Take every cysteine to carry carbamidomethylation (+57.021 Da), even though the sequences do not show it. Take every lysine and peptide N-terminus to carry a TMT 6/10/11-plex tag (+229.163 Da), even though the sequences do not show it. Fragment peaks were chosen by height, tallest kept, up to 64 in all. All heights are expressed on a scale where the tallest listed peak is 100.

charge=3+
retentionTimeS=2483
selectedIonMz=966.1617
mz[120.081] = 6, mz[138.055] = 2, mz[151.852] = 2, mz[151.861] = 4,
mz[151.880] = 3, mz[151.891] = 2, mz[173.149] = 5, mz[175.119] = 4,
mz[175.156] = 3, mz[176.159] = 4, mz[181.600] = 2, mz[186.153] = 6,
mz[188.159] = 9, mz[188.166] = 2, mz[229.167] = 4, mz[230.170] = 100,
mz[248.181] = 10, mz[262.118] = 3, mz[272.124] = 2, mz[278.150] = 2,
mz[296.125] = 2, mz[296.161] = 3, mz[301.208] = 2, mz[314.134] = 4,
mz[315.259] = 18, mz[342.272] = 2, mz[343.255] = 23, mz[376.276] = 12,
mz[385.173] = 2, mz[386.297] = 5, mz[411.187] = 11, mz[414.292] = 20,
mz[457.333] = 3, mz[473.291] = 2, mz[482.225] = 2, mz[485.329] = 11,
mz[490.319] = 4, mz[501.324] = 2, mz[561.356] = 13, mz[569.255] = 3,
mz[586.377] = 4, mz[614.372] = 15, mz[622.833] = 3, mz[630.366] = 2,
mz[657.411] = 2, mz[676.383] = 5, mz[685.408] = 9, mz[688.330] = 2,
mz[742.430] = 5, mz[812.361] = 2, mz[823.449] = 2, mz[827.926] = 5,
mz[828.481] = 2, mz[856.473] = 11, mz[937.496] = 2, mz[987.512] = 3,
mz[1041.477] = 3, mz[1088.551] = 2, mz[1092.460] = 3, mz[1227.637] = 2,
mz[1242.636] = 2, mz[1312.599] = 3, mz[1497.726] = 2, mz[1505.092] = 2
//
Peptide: LAAEAGNMTRPPTDASFNFDANK - 0.99
Modified residues: only the fixed ones
Monoisotopic mass: 2895.4591 Da
Error: +1.4 ppm
Matched intensity: 79%
Backbone bonds with an ion: 16 of 22
Residues whose order the peaks leave open: T9-R10, P11-D14, A15-F17
Peak identities: 376.28 [y1], 490.32 [y2], 561.36 [y3], 676.38 [y4], 823.45 [y5], 937.50 [y6], 1242.64 [y9], 343.26 [b1], 414.29 [b2], 485.33 [b3], 614.37 [b4], 685.41 [b5], 742.43 [b6], 856.47 [b7], 987.51 [b8], 622.83 [b10++], 827.93 [b14++], 473.29 [y2-NH3], 1227.64 [b10-NH3], 315.26 [a1], 386.30 [a2], 457.33 [a3], 586.38 [a4], 657.41 [a5], 828.48 [a7], 262.12 [int FN], 272.12 [int AAE], 278.15 [int PPT-H2O], 296.13 [int PTD-H2O], 296.16 [int PPT], 314.13 [int PTD], 385.17 [int PTDA], 411.19 [int PPTD], 482.23 [int PPTDA], 569.26 [int PPTDAS], 120.08 [F immonium], 230.17 [whole tag]

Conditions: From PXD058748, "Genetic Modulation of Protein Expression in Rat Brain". Sample organism: Rattus norvegicus. Conditions of this sample: material: whole brain. Peptides were produced with trypsin as the protease. Fragmentation was carried out by HCD, with Orbitrap Fusion as the instrument.